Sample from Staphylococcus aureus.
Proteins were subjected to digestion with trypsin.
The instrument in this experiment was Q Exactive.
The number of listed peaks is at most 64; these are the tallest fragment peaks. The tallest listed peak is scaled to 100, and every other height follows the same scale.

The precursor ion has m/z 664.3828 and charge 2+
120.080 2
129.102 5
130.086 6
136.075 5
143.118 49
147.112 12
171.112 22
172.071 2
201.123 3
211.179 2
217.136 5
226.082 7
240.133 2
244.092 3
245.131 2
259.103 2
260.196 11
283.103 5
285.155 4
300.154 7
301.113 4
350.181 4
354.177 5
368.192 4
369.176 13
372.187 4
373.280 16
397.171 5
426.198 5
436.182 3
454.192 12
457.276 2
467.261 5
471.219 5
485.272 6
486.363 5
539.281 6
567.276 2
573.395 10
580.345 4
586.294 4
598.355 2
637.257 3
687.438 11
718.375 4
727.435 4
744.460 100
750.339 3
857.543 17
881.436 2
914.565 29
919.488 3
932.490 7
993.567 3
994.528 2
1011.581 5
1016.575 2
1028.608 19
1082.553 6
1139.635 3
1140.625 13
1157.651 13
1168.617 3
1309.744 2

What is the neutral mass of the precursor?
Computed: 1326.751 Da. Method: (m/z − 1.00728) × 2.

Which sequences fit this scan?
GIENGIGNSILIK
How sure: near certain
Competing matches: n/a

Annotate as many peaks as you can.
y1-18 = 129.102 | y1-17 = 130.086 | a2 = 143.118 | y1 = 147.112 | b2 = 171.112 | NG internal = 172.071 | SI internal = 201.123 | EN-18 internal = 226.082 | EN internal = 244.092 | GNS internal = 259.103 | y2 = 260.196 | ENG-18 internal = 283.103 | NGI internal = 285.155 | b3 = 300.154 | ENG internal = 301.113 | IGNS internal = 372.187 | y3 = 373.280 | b4-17 = 397.171 | b5-17 = 454.192 | b5 = 471.219 | y4 = 486.363 | b6-17 = 567.276 | y5 = 573.395 | y6 = 687.438 | y7-17 = 727.435 | y7 = 744.460 | y8 = 857.543 | y9 = 914.565 | y10-17 = 1011.581 | y10 = 1028.608 | y11-18 = 1139.635 | y11-17 = 1140.625 | y11 = 1157.651

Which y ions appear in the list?
y1, y2, y3, y4, y5, y6, y7, y8, y9, y10 and y11.

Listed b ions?
b2, b3 and b5.

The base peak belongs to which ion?
Identity of m/z 744.460: y7 - the last 7 residues (GNSILIK), charge 1+.